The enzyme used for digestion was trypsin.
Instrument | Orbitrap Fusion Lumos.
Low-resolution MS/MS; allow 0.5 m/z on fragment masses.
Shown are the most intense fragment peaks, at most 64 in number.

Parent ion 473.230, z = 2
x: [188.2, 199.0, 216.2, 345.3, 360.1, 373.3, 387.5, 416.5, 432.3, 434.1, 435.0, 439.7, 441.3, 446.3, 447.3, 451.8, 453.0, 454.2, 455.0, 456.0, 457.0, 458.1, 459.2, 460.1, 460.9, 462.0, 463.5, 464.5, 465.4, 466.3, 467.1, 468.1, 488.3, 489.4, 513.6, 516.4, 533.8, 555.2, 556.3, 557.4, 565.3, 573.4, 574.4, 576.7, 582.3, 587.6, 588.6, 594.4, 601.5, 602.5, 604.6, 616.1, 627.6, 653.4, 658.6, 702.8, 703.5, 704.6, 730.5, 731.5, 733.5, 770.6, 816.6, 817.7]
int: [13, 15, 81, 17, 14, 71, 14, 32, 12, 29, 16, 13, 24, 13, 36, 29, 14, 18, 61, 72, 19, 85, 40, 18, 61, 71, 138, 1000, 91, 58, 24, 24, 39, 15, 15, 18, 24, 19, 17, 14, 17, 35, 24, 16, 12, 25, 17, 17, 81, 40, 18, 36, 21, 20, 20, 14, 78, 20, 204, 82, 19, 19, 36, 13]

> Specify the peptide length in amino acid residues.
8 amino acid residues.

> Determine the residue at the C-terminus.
Lysine, written K.

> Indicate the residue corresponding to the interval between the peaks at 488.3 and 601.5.
Here the gap is 113.2, a match for leucine or isoleucine (L/I) with its residue mass of 113.1.

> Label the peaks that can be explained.
y3 = 373.3, y4 = 488.3, y5 = 601.5, y6 = 730.5, y7 2+ = 416.5, b2 = 216.2, b5 = 573.4, b4-NH3 = 441.3, b6-NH3 = 653.4, precursor-H2O 2+ = 464.5, y4 M+1 = 489.4, y5 M+1 = 602.5, y6 M+1 = 731.5

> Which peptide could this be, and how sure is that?
NTELDPEK (99%)

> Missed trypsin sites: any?
Missed cleavages: none.

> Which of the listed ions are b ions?
b2 and b5.